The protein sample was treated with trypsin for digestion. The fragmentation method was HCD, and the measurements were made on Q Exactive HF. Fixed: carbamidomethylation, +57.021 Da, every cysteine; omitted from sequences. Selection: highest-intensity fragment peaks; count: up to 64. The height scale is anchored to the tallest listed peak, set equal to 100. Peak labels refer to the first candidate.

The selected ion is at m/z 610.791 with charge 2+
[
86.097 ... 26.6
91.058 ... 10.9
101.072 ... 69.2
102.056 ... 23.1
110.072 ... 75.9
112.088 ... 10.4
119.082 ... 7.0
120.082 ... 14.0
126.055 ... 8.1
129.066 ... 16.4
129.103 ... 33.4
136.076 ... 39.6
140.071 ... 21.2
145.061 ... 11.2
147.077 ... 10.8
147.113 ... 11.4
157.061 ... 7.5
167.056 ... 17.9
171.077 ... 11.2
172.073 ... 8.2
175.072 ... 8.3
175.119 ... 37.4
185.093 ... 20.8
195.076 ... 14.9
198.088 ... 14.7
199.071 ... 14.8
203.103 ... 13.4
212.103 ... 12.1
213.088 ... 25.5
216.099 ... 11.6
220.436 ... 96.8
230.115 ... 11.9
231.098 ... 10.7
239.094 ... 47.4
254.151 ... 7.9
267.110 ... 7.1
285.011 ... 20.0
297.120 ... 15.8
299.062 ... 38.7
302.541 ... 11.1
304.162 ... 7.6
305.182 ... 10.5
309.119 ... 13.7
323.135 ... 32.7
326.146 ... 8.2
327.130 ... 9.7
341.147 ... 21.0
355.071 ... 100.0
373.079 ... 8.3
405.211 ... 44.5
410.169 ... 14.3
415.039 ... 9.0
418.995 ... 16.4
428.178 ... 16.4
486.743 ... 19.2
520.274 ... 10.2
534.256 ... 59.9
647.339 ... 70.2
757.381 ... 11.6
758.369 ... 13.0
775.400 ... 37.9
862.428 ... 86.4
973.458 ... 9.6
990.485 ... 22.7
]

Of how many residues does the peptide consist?
It has 10 residues.

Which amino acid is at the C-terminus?
Arginine (R).

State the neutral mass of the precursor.
M = (m/z − 1.00728) × 2 = 1219.567 Da.

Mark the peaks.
[(175.119, "y1 +R"), (304.162, "y2 +E"), (405.211, "y3 +T"), (534.256, "y4 +E"), (647.339, "y5 +L"), (775.400, "y6 +Q"), (862.428, "y7 +S"), (990.485, "y8 +Q"), (231.098, "b2 +ET"), (757.381, "y6-H2O"), (758.369, "y6-NH3"), (973.458, "y8-NH3"), (486.743, "y8-H2O 2+"), (213.088, "b2-H2O"), (341.147, "b3-H2O"), (428.178, "b4-H2O"), (102.056, "a1"), (203.103, "a2"), (86.097, "Imm-L/I"), (101.072, "Imm-Q"), (112.088, "Imm-R-NH3")]

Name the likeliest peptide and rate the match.
  ETQSQLETER	0.99

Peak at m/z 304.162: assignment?
m/z 304.162 = y2; the last 2 residues (ER), charge 1+.

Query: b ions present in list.
b2.